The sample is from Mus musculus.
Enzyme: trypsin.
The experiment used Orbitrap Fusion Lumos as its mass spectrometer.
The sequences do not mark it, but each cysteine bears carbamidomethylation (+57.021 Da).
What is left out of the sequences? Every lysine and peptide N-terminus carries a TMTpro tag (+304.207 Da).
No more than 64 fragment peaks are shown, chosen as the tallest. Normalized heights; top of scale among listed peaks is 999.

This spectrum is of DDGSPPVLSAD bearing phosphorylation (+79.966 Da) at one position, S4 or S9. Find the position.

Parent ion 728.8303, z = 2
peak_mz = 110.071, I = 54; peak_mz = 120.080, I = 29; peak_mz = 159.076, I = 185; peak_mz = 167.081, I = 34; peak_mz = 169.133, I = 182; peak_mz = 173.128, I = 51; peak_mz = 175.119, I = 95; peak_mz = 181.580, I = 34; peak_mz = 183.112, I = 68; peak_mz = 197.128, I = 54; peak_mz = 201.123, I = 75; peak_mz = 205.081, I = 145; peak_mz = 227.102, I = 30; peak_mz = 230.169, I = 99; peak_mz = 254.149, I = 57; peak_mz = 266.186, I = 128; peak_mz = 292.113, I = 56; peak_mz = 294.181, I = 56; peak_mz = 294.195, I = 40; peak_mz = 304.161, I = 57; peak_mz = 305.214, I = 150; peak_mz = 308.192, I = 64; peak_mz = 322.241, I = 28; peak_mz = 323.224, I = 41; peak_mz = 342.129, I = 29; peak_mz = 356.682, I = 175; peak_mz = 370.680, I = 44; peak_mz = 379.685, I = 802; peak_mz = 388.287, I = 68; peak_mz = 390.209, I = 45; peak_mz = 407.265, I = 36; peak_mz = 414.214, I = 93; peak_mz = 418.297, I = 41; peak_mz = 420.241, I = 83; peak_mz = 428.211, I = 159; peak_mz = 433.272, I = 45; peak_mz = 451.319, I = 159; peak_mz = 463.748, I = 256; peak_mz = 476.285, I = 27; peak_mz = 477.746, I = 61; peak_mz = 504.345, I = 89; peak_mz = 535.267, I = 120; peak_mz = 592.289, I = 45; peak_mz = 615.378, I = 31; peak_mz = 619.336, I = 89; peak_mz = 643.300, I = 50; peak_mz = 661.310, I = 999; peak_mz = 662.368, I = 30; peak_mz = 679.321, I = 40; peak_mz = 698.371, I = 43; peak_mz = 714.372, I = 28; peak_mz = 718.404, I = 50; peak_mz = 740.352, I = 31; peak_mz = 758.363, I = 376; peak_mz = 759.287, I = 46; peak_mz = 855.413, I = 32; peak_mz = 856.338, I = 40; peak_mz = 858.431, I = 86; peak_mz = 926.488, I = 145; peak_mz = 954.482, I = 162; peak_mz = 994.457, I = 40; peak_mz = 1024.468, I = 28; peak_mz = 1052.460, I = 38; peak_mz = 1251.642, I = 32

Site assignment: S4 (DDGS(+79.97)PPVLSAD). There is a fit between y3 at 292.113, y7 at 698.371 and b4 at 759.287 and S4, and none between y3 at 292.113, y7 at 698.371 and b4 at 759.287 and S9.

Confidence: near certain
Identified fragments: b4-H3PO4 at 661.310, b5-H3PO4 at 758.363, b7-H3PO4 at 954.482, cleaved tag at 305.214, y2 at 205.081, b2 at 535.267, b1 at 420.241, y3 at 292.113, internal PPV at 294.181, b4 at 759.287, b3 at 592.289, y7 at 698.371, b5 at 856.338, b7 at 1052.460, internal PPVL at 407.265, b6-H3PO4 at 855.413, a7 at 1024.468